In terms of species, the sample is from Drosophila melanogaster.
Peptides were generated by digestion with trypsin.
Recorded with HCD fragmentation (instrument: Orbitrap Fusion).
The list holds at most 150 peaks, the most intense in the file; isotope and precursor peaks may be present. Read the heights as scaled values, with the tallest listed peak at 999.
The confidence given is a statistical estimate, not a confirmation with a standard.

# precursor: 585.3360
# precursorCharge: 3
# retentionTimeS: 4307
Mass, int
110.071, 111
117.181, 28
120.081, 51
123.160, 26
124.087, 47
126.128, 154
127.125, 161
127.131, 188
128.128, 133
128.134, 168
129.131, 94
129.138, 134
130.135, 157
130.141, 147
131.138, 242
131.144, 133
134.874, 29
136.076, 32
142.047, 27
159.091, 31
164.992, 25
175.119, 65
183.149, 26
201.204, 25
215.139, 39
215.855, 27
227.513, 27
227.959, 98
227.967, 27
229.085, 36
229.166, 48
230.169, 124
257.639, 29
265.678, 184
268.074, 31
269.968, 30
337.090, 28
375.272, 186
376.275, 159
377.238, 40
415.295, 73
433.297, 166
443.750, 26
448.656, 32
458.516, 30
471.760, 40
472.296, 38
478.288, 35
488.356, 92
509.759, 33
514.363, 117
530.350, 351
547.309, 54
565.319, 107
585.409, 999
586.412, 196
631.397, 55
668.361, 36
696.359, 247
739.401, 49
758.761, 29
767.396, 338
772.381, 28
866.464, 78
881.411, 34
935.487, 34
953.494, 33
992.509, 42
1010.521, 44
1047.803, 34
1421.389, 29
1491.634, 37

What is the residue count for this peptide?
Length: 13 residues.

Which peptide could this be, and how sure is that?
{"[+229.1629]-FTSMAVSGLTPGK[+229.1629]": "99%"}

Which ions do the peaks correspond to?
- y(3), 530.350
- b(5), 767.396
- b(4), 696.359
- reporter ion, 131.138
- reporter ion, 127.131
- y(3)(2+), 265.678
- reporter ion, 128.134
- y(2), 433.297
- reporter ion, 127.125
- reporter ion, 130.135
- reporter ion, 126.128
- reporter ion, 130.141
- reporter ion, 129.138
- reporter ion, 131.144
- reporter ion, 128.128
- intact tag, 230.169
- b(3), 565.319
- reporter ion, 129.131
- b(6), 866.464
- y(4), 631.397
- b(3)-H2O, 547.309
- imm(F), 120.081
- a(5), 739.401
- b(8), 1010.521
- b(8)-H2O, 992.509
- b(1), 377.238
- int. LT, 215.139
- a(4), 668.361
- b(2), 478.288
- b(7)-H2O, 935.487
- b(7), 953.494

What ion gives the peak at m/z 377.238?
At m/z 377.238 the ion is b(1), which denotes the first residue (F), charge 1+.

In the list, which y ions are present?
y2, y3 and y4.

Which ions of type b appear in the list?
b1, b2, b3, b4, b5, b6, b7 and b8.